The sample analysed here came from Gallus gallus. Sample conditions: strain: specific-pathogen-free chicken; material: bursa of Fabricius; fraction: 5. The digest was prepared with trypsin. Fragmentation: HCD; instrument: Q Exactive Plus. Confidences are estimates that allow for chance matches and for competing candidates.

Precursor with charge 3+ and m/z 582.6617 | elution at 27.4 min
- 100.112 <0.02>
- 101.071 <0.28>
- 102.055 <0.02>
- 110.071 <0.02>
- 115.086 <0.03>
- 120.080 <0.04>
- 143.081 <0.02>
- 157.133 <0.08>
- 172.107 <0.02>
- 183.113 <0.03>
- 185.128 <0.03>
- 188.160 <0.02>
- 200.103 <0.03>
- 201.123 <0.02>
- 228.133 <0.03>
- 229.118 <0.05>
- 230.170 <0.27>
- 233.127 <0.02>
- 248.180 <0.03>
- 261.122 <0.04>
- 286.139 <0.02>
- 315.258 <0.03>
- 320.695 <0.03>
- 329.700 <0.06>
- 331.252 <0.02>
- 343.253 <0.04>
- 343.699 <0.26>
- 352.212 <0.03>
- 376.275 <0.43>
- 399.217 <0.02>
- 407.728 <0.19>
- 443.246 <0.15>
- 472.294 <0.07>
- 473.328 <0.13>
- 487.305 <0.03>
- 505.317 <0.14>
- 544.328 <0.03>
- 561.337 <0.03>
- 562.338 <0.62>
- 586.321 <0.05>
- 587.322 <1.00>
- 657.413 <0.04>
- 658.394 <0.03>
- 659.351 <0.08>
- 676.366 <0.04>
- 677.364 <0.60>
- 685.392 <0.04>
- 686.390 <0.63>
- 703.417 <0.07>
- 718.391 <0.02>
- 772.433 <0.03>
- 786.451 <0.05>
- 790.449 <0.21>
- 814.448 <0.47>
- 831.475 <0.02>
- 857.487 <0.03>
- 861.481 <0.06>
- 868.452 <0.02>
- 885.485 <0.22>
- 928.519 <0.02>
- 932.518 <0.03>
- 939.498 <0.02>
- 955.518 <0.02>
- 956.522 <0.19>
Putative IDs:
  [TMT6plex]-LEDVQAALDGEK[TMT6plex] - 99%
Elemental formula: C70[13C]8H130N16[15N]2O26
Calculated monoisotopic mass: 1744.9613 Da
Mass error: +1.1 ppm
Share of listed intensity explained: 80%
Bond coverage: 11 of 11
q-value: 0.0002
Species: Gallus gallus
Order taken from the database: none
Ions assigned: b3 587.32 | b4 686.39 | y3 562.34 | y4 677.36 | b5 814.45 | y1 376.28 | Imm-Q 101.07 | cleaved tag 230.17 | b6 885.49 | y5 790.45 | b7 956.52 | y2 505.32 | y4-H2O 659.35 | int(AL-CO) 157.13 | b2 472.29 | y6 861.48 | int(LD) 229.12 | a5 786.45 | b1 343.25 | y7 932.52 | int(AL) 185.13 | a6 857.49 | y5-H2O 772.43 | int(QA) 200.10 | a4 658.39 | a1 315.26 | y3-H2O 544.33 | y2-H2O 487.31 | int(AA-CO) 115.09 | int(VQ) 228.13 | int(LD-CO) 201.12 | b6-NH3 868.45 | Imm-E 102.06 | int(QA-CO) 172.11 | int(AA) 143.08 | b7-NH3 939.50 | int(LDG) 286.14